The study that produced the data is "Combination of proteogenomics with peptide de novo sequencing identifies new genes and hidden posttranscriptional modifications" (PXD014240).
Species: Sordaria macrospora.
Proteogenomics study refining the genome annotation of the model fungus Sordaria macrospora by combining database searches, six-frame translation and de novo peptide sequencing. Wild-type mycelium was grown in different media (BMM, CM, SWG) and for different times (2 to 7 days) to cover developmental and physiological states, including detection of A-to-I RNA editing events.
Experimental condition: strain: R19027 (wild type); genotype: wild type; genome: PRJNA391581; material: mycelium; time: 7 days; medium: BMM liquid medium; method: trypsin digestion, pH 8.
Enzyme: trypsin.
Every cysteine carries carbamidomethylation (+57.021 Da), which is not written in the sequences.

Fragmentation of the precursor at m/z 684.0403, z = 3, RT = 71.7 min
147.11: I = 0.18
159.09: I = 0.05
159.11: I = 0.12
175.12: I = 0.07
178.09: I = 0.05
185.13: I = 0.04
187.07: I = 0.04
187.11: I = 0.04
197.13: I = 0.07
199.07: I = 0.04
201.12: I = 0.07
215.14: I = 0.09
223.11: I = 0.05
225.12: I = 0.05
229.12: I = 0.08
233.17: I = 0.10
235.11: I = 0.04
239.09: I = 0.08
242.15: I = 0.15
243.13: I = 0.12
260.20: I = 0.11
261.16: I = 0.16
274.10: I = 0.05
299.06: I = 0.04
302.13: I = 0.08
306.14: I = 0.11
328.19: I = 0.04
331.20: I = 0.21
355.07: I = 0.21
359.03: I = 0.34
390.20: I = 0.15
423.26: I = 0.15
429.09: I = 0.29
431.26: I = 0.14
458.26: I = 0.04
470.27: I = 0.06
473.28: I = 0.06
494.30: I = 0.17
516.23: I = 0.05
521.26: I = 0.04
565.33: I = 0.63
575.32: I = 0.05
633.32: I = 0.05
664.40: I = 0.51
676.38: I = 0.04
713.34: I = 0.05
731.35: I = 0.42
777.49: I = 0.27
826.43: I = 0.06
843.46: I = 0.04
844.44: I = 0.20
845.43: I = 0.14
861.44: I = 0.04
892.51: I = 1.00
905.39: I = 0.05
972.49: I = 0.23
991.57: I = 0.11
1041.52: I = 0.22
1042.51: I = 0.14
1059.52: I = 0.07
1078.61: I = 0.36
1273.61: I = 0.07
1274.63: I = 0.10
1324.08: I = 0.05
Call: SKLQ(+0.98)SGELQSVDLVAAYLK [0.95]
Mods: deamidation on Q4; Molecular formula: C91H152N22O31; Monoisotopic mass: 2049.0994 Da; Explained intensity: 68%; From protein: Amidase domain-containing protein (SMACR_07005, A0A8S8ZT19); Position in protein: 94-112; Taxon: Sordaria macrospora; Order taken from the database: S1-L3, S5-E7
Peak assignments: 147.11 y1, 260.20 y2, 423.26 y3, 494.30 y4, 565.33 y5, 664.40 y6, 777.49 y7, 892.51 y8, 991.57 y9, 1078.61 y10, 861.44 y16^2, 458.26 b4, 731.35 b7, 844.44 b8, 972.49 b9, 1059.52 b10, 1273.61 b12, 713.34 b7-18, 826.43 b8-18, 1041.52 b10-18, 1042.51 b10-17, 521.26 b10-18^2, 159.11 int SV-28, 187.07 int GE, 187.11 int SV, 201.12 int DL-28, 215.14 int LQ(+0.98)-28, 229.12 int DL, 235.11 int AY, 242.15 int LQ, 243.13 int LQ(+0.98), 274.10 int Q(+0.98)SG, 302.13 int SVD, 306.14 int AAY, 328.19 int VDL